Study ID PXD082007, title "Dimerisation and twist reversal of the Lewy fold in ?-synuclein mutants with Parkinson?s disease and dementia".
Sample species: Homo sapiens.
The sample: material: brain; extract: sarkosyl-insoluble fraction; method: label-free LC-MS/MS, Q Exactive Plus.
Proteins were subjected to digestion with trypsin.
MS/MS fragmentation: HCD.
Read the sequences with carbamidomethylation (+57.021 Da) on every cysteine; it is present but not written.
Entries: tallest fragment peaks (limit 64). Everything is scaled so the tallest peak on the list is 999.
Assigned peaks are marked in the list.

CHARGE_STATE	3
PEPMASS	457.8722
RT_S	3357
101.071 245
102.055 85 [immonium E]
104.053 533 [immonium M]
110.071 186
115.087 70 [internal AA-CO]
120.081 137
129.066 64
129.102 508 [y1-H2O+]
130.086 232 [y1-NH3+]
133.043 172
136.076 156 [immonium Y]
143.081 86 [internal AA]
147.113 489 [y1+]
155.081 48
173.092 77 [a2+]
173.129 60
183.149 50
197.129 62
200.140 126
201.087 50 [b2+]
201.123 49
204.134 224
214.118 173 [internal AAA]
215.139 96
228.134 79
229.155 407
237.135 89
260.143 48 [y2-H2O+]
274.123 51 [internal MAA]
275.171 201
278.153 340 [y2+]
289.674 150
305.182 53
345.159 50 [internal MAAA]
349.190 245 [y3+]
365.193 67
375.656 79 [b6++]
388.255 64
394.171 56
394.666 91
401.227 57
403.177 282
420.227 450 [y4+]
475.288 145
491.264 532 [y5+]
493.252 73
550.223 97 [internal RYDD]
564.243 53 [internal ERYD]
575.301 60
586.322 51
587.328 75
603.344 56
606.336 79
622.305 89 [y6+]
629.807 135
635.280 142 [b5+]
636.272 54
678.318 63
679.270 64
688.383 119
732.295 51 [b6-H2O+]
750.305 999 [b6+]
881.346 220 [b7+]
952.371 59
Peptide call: AERYDDMAAAMK [0.99]
Error: -0.8 ppm
Matched intensity: 59%
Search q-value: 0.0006
Observed mass: 1370.595 Da